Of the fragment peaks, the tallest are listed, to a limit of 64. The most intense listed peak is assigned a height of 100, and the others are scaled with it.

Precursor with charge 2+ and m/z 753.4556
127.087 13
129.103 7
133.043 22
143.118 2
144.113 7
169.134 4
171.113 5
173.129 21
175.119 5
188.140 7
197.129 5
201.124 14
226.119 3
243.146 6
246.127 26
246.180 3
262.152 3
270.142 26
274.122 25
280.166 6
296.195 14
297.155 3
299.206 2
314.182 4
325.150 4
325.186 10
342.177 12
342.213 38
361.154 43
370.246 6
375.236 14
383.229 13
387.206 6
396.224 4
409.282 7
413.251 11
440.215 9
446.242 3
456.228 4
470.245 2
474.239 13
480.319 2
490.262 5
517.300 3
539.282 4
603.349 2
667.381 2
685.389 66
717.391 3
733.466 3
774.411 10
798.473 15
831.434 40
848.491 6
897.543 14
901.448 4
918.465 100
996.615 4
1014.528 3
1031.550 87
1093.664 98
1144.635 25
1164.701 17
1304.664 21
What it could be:
1) VAK[Carbamyl]APVVIPAGVDVK 0.90
PTMs: carbamylation on K3; Calculated mass: 1504.8977 Da; Species: Enterobacter cloacae; Measured neutral mass: 1504.897 Da; Residues whose order the peaks leave open: V1-A2, P9-A10, G11-D13, V14-K15
Assigned peaks:
  129.10 y1-H2O
  143.12 a2
  171.11 b2
  226.12 internal PAG
  246.18 y2
  296.20 internal PVV
  314.18 internal AK[Carbamyl]A
  325.19 b3-NH3
  342.21 b3
  396.22 b4-NH3
  409.28 internal PVVI
  413.25 b4
  440.22 internal PAGVD
  517.30 y5
  539.28 internal PAGVDV
  667.38 y7-H2O
  685.39 y7
  798.47 y8
  897.54 y9
  996.62 y10
  1093.66 y11
  1164.70 y12

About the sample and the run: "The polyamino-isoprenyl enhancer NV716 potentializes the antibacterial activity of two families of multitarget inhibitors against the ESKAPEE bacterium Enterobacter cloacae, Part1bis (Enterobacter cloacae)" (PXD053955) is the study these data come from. The material is from Enterobacter cloacae. Sample details: strain: ATCC 23355; material: cell lysate; extract: streptavidin enrichment of click-labelled proteins. Digestion protease: trypsin. Instrument = Q Exactive Plus. Peaks come from MaxQuant's processed lists, in which most multiply charged fragments are given as 1+.